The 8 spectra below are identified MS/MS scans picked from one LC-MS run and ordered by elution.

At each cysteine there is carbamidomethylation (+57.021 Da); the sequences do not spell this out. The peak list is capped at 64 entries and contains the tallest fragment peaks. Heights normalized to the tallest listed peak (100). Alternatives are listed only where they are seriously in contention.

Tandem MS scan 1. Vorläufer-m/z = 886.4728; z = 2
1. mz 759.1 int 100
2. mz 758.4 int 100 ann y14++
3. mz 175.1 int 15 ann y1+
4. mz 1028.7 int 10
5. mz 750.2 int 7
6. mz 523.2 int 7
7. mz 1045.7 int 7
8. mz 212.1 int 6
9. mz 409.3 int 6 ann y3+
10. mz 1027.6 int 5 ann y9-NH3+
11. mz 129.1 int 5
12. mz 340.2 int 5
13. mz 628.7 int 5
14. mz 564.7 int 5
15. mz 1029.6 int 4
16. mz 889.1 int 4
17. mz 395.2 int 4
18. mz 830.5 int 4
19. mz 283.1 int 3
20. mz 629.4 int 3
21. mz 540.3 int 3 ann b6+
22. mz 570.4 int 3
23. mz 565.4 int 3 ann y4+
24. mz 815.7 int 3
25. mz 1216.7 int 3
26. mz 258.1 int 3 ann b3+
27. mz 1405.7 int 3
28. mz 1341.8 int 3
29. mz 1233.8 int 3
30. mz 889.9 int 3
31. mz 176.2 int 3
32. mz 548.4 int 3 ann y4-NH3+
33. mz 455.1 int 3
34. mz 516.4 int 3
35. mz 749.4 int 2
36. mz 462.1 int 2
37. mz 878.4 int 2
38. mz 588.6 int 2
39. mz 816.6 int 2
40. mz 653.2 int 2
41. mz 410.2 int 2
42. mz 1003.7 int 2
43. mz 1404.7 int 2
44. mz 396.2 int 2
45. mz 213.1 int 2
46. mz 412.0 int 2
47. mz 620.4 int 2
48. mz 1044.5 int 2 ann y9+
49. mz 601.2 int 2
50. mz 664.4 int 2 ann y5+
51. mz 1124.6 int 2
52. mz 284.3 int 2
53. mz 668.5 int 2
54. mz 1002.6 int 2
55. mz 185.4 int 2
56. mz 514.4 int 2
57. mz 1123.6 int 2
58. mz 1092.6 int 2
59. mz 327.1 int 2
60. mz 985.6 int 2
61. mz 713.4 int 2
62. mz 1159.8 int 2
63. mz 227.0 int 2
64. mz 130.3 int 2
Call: AADPNAGMPLAVVRPHR
Estimated confidence: 99%
Error: -0.1 ppm | Share of listed intensity explained: 34%

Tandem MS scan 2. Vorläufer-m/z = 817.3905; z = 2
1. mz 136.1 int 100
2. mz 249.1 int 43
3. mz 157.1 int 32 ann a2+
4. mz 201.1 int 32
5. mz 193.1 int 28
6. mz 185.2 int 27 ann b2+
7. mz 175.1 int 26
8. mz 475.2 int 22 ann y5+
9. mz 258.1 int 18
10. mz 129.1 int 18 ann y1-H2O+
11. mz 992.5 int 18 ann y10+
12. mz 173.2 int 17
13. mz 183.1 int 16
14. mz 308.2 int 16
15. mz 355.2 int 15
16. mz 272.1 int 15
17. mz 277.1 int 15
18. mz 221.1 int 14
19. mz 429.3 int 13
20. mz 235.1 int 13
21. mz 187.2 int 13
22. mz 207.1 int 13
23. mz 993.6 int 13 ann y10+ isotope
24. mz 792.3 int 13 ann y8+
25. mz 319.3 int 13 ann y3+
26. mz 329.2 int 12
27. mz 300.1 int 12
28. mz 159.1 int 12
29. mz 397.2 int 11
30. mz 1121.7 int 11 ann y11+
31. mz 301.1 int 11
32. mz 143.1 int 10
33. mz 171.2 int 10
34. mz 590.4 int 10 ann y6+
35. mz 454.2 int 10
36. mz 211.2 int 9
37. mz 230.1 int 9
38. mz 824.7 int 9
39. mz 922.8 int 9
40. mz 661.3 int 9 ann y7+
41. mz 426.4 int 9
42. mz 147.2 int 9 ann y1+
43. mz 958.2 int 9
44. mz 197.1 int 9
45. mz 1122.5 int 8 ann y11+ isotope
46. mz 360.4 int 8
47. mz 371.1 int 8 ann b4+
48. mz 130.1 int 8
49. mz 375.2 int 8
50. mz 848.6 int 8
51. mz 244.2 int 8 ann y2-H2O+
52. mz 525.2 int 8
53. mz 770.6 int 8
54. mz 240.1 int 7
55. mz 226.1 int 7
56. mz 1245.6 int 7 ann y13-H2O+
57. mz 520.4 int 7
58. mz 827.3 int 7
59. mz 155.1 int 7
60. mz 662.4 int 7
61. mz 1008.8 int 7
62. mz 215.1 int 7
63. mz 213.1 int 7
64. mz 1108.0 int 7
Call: ALADAAETVMADGVGDK
Estimated confidence: 99%
Error: -0.0 ppm | Share of listed intensity explained: 25%

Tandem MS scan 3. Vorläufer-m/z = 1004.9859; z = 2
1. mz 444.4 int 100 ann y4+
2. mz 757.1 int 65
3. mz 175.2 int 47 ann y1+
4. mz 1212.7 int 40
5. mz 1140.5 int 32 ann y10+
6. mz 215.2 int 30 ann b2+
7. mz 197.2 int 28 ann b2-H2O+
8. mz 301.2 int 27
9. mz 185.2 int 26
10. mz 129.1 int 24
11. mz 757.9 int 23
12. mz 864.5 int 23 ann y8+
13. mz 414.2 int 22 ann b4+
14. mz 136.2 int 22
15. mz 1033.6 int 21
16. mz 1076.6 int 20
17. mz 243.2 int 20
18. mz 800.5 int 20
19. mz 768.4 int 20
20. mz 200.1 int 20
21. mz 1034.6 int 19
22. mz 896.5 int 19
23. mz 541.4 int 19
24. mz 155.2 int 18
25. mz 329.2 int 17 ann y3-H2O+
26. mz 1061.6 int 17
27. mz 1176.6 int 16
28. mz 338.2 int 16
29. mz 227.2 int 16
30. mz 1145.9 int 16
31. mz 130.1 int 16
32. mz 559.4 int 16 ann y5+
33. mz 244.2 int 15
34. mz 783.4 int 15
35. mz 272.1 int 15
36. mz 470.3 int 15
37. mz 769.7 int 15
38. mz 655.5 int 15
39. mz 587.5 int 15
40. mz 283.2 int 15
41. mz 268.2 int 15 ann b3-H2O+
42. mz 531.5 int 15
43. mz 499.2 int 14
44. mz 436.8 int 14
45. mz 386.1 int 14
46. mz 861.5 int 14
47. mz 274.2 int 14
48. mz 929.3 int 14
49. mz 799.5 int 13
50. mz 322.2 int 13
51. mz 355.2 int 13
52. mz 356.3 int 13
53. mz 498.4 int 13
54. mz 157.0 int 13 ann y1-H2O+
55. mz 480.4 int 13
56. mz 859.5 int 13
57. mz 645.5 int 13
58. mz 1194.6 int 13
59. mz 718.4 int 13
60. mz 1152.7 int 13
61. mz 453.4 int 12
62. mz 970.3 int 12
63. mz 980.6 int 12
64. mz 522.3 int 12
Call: LTAQLNEVFESAM(+15.99)DPATR
Estimated confidence: 90%
Error: +0.0 ppm | Share of listed intensity explained: 27%

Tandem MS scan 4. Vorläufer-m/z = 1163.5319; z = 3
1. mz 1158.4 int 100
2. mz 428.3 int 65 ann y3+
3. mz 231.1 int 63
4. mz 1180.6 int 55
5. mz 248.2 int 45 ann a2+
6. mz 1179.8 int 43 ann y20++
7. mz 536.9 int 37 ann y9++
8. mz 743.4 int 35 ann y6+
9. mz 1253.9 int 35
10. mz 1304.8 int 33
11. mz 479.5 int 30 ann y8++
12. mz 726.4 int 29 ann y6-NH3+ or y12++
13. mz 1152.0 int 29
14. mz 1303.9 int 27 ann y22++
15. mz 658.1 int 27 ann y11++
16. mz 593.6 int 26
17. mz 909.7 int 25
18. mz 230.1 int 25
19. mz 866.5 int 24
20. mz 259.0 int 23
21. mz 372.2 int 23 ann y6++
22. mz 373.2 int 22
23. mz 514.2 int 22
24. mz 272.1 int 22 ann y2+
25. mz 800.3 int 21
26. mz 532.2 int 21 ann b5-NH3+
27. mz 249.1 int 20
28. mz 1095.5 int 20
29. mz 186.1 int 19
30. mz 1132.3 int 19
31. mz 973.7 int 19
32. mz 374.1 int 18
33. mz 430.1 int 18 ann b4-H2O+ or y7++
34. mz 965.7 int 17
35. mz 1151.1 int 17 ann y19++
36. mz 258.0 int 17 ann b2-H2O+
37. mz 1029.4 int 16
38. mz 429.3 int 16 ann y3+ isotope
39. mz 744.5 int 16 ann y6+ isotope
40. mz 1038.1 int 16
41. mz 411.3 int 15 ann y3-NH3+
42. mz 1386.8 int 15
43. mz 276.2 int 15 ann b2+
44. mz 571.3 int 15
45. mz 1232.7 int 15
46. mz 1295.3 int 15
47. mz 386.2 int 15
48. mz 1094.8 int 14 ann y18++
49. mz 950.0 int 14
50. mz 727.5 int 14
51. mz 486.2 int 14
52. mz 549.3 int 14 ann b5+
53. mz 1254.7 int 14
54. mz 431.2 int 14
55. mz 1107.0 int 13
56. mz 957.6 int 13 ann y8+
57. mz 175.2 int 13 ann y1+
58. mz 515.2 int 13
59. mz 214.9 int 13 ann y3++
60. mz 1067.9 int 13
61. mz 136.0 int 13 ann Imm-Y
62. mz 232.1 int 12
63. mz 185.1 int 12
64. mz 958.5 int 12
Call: QFDGTGNYTFGLNEQSMFHEIDVDSIDRPR
Estimated confidence: 99%
Error: -0.0 ppm | Share of listed intensity explained: 40%

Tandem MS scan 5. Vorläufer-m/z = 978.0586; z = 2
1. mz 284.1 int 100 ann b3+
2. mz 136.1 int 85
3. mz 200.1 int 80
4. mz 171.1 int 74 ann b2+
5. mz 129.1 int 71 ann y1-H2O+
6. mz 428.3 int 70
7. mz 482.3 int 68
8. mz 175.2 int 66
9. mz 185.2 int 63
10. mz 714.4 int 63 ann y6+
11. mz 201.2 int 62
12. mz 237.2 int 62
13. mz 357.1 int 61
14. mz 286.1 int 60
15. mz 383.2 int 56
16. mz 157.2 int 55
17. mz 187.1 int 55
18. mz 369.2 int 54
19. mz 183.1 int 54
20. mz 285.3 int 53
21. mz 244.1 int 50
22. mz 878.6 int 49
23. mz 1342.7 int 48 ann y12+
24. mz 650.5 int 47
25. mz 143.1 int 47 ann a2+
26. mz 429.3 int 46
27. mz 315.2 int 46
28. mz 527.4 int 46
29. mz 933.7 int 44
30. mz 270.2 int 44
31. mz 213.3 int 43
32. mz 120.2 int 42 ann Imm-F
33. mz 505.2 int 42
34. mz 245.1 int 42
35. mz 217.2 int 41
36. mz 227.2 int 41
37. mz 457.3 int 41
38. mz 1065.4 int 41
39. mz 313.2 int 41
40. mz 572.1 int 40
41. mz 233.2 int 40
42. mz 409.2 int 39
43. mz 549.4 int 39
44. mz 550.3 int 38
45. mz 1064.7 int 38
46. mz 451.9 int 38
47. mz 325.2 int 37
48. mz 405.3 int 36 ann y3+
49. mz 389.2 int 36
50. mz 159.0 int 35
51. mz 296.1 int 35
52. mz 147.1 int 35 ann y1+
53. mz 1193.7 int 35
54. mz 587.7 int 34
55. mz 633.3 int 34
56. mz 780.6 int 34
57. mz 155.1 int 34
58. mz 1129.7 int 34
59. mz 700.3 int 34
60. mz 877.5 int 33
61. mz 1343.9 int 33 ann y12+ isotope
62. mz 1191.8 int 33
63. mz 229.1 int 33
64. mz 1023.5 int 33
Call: AVIISEPFLVATPVLEEK
Estimated confidence: 90%
Error: -0.0 ppm | Share of listed intensity explained: 18%

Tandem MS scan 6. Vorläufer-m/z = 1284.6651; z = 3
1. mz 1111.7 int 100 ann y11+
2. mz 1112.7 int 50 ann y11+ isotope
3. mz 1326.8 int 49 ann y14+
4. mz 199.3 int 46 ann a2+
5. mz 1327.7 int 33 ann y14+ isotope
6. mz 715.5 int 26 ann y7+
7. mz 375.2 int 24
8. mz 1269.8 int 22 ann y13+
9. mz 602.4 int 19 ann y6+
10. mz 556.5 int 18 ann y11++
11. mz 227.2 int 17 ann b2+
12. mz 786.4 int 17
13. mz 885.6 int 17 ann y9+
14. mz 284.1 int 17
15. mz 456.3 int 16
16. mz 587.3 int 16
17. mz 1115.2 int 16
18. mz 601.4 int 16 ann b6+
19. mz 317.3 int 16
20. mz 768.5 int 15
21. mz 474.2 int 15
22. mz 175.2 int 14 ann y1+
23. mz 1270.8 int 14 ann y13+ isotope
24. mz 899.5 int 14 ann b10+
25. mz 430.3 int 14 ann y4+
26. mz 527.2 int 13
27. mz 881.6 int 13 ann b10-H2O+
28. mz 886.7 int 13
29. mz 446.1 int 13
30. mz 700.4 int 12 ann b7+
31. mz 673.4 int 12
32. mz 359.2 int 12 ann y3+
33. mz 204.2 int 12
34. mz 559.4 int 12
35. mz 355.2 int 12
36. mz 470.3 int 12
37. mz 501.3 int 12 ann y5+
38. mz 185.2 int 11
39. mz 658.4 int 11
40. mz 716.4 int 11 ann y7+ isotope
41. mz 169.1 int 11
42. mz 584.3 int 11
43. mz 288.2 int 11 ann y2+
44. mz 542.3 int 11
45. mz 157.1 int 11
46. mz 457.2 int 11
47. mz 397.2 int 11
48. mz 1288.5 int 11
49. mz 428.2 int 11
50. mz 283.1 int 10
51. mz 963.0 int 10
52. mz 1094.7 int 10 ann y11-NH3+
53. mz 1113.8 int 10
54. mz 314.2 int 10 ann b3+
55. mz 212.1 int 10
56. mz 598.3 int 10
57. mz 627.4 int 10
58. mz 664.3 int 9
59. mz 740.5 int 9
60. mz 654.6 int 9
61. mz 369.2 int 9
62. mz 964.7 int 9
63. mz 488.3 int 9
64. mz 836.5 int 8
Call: LISDGDVAGAISACRPDSGTDLLAGIGGTPEGIITAAAIR
Estimated confidence: 90%
Error: -0.0 ppm | Share of listed intensity explained: 54%

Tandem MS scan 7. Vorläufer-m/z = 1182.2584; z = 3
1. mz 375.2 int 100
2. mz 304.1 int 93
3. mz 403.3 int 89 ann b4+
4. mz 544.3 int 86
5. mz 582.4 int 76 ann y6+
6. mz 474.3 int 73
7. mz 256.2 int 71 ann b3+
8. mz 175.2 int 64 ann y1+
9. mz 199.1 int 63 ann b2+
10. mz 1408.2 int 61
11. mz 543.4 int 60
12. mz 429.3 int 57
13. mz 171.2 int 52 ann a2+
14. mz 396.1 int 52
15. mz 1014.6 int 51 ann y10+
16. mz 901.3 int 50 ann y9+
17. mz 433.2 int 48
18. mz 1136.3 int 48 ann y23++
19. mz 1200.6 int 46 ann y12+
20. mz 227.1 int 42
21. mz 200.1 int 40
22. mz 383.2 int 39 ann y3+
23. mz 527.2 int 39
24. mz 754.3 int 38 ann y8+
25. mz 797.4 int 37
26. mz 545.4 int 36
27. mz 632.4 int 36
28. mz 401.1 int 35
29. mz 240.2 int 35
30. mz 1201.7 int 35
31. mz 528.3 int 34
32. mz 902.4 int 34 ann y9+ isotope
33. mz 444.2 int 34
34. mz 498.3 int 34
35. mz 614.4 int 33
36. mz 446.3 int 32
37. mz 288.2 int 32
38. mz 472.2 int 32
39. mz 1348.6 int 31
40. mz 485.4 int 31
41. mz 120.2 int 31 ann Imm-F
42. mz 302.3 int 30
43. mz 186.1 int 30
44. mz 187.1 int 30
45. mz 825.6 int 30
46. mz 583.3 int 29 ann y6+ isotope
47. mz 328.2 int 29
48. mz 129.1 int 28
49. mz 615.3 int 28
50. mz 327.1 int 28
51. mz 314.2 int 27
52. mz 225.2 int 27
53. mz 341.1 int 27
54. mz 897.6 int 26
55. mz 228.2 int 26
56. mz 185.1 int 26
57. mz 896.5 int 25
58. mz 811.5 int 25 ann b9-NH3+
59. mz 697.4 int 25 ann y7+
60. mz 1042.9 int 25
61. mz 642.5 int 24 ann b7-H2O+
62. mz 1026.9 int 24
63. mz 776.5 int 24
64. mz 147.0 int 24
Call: VVGFVASAPGFGGQPGVVNGASELFGEIFGDAGAHAR
Estimated confidence: 90%
Error: -0.0 ppm | Share of listed intensity explained: 33%

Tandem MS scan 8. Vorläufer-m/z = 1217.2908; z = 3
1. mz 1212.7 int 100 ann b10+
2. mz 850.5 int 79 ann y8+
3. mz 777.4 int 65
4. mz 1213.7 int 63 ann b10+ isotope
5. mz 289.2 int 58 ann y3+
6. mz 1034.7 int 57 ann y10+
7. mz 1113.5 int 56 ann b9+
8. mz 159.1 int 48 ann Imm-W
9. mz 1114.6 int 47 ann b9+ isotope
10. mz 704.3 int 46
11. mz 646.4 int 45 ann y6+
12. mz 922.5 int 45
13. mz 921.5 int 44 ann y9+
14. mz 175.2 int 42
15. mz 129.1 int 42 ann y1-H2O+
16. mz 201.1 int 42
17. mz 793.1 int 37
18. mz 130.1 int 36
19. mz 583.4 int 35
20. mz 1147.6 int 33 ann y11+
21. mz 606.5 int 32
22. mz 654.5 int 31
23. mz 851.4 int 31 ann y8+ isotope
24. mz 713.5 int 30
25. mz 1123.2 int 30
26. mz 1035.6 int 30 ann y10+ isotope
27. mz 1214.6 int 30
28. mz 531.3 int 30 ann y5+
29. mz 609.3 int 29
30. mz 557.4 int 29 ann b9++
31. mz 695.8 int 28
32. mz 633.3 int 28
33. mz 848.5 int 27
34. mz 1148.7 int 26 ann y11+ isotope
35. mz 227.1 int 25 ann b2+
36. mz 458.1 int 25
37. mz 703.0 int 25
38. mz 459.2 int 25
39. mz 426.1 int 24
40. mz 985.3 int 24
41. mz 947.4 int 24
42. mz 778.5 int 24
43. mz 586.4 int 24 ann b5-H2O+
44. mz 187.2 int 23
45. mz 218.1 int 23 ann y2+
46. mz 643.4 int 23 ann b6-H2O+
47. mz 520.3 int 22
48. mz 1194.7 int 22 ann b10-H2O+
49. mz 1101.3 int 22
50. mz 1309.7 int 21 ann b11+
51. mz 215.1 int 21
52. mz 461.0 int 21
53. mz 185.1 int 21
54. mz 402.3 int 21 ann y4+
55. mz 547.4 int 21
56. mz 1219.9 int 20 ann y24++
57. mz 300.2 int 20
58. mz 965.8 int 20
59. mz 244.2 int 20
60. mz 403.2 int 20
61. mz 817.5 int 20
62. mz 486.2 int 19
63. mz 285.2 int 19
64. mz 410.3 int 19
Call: LLYTLGWHEVPPPPSADDAVGTWLIAGFDELAAK
Estimated confidence: 90%
Error: +0.0 ppm | Share of listed intensity explained: 48%

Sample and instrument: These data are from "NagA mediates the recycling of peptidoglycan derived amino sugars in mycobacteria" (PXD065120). The sample comes from Mycolicibacterium smegmatis. The sample: material: whole cells; medium: Middlebrook 7H9; time: mid-exponential phase (OD600 0.8); genotype: wild type. Enzymatic digestion was performed using trypsin. Run on Orbitrap Fusion. The fragment scans are low resolution (about ±0.5 m/z).